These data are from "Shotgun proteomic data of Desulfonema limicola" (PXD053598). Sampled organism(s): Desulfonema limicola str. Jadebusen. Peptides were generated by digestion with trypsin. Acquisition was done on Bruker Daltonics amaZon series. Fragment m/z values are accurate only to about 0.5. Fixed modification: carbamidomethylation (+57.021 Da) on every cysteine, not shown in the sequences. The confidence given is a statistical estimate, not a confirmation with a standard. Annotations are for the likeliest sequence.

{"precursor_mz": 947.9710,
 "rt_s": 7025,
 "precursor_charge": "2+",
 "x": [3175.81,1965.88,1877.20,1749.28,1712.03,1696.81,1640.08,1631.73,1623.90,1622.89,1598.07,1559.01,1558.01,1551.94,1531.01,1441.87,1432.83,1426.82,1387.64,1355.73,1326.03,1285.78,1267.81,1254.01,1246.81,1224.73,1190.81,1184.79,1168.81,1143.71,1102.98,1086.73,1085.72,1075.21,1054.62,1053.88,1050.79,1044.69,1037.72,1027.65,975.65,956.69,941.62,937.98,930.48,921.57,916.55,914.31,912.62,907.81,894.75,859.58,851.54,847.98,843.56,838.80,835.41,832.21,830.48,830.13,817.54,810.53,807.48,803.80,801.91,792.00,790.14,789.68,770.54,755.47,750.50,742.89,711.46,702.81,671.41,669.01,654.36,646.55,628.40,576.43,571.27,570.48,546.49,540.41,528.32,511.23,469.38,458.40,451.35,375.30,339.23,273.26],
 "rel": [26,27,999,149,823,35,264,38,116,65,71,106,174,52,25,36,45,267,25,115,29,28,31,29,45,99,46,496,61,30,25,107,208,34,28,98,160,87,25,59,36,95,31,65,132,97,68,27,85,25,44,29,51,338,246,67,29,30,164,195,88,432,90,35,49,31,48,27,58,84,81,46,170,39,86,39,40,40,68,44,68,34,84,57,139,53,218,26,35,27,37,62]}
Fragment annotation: y5 540.41 | y7 711.46 | y8 810.53 | y12 1224.73 | y16 1622.89 | b3 273.26 | b6 570.48 | b7 671.41 | b9 843.56 | b10 956.69 | b11 1085.72 | b12 1184.79 | b14 1355.73 | b16 1558.01 | b17++ 830.13 | y9-H2O 921.57 | b18-H2O 1712.03 | y4 or b5 469.38 | y14 or b15 1426.82 | b11 isotope 1086.73 | b16 isotope 1559.01
Proposed sequence: SGKPVTTGDLEVGNAMTAF [confident]
PTMs: none | Neutral mass: 1893.927 Da | Peptide ends: one end was not made by the enzyme